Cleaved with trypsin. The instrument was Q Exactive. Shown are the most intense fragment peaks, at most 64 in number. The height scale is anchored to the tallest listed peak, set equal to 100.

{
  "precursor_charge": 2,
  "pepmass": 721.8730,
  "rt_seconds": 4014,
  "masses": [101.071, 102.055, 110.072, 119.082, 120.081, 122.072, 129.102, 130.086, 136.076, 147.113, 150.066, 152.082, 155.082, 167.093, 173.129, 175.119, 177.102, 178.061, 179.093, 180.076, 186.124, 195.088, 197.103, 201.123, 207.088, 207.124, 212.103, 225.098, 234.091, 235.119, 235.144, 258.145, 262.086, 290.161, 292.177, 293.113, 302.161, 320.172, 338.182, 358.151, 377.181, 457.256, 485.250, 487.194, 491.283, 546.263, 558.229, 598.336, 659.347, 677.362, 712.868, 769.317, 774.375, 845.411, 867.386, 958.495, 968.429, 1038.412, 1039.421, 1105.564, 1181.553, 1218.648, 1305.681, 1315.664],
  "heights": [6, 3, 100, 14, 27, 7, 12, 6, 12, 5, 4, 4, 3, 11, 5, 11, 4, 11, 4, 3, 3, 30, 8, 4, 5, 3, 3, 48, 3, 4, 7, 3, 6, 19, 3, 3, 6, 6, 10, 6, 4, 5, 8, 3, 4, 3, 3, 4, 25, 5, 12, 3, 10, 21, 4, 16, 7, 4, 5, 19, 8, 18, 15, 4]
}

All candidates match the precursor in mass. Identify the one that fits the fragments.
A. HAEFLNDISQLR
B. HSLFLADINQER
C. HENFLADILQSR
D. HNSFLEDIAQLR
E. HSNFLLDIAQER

The answer is B, HSLFLADINQER. The b and y ion matches total 2 for A, 13 for B, 2 for C, 2 for D and 4 for E.

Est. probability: 0.99
Peak identities: y1 at 175.119; y4 at 546.263; y5 at 659.347; y6 at 774.375; y7 at 845.411; y8 at 958.495; y9 at 1105.564; y10 at 1218.648; y11 at 1305.681; b2 at 225.098; b3 at 338.182; b4 at 485.250; b5 at 598.336; b2-H2O at 207.088; b3-H2O at 320.172; a2 at 197.103; a4 at 457.256; precursor-H2O++ at 712.868; SL-CO internal at 173.129; SL internal at 201.123; Q immonium at 101.071; E immonium at 102.055; H immonium at 110.072; F immonium at 120.081
Likely co-fragmented peptide: GHYEAKEEGFQPGGASLHSIMTPHGPDGEC(cam)FEK [z=5] - y1 at 147.113; b2 at 195.088; b3 at 358.151; b4 at 487.194; b5 at 558.229; y6 at 769.317